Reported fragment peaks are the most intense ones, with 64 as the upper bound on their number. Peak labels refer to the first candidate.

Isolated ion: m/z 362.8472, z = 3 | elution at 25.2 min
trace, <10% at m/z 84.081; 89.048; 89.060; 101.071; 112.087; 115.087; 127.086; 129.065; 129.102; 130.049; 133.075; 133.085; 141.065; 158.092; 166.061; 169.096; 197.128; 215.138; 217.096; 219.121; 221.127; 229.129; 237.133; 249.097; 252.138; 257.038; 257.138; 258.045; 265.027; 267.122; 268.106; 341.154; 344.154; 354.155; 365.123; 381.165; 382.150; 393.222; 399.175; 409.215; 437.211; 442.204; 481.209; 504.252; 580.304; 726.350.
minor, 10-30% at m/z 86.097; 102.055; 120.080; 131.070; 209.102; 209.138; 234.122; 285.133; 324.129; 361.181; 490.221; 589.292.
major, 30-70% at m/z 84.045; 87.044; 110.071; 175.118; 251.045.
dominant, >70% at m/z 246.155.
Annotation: 175.118 is y1 | 246.155 is y2 | 393.222 is y3 | 209.102 is b2 | 324.129 is b3 | 437.211 is b4 | 158.092 is y1-NH3 | 229.129 is y2-NH3 | 504.252 is y4-NH3 | 409.215 is a4 | 84.045 is Imm-E-H2O | 86.097 is Imm-L/I | 101.071 is Imm-Q | 102.055 is Imm-E | 110.071 is Imm-H | 112.087 is Imm-R-NH3 | 120.080 is Imm-F
Proposed peptide: AHDIEQFAR - 0.99
Formula: C47H71N15O15; Precursor mass error: -5.2 ppm; Share of listed intensity explained: 48%; Cleavages seen: 6 of 8; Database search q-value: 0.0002; Residues whose order the peaks leave open: A1-H2, E5-Q6

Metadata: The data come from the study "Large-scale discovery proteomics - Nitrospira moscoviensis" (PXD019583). In terms of species, the sample is from Nitrospira moscoviensis. Experimental condition: run type: fraction series; strain: M-1; genome: NZ_CP011801.1; material: cells; medium: NOB mineral salts medium with nitrite; setting: membrane bioreactor, steady state; extract: soluble protein fraction, high pH reversed-phase fractionated; fraction: high pH fraction 2. Proteolysis was carried out with trypsin. Instrument = Q Exactive.